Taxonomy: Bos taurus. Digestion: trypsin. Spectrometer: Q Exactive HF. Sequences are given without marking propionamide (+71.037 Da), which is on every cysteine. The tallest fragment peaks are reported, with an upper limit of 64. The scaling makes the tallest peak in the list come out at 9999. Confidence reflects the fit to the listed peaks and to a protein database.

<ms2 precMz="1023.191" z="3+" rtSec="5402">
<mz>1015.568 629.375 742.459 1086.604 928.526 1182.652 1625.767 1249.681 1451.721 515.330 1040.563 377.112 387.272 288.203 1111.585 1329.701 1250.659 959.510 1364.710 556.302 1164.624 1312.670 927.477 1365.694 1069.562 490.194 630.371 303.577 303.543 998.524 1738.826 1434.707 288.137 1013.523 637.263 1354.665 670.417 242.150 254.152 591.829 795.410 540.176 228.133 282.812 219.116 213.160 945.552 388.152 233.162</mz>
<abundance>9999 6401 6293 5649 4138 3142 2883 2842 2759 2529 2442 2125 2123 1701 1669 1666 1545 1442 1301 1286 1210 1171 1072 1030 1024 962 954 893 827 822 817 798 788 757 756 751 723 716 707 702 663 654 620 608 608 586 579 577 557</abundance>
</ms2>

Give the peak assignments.
  288.20 y2 +IR
  387.27 y3 +V
  515.33 y5 +GA
  629.38 y6 +N
  742.46 y7 +I
  928.53 y8 +W
  1015.57 y9 +S
  1086.60 y10 +A
  1249.68 y11 +Y
  1364.71 y12 +D
  1451.72 y13 +S
  1625.77 y14 +C
  1738.83 y15 +L
  927.48 b9
  1040.56 b10 +L
  1111.59 b11 +A
  1182.65 b12 +A
  1329.70 b13 +F
  998.52 y9-NH3
  1069.56 y10-NH3
  1434.71 y13-NH3
  254.15 b3-H2O
  795.41 b8-H2O
  1164.62 b12-H2O
  1312.67 b13-NH3
  213.16 int(VI)
  228.13 int(NL)
  288.14 int(LC)
  377.11 int(CSD)
  490.19 int(LCSD)
  540.18 int(CSDY)

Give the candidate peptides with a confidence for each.
LGTVEELANLAAFLCSDYASWINGAVIR 99%

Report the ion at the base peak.
The ion y9 gives the peak at m/z 1015.568; it corresponds to the last 9 residues (SWINGAVIR), charge 1+.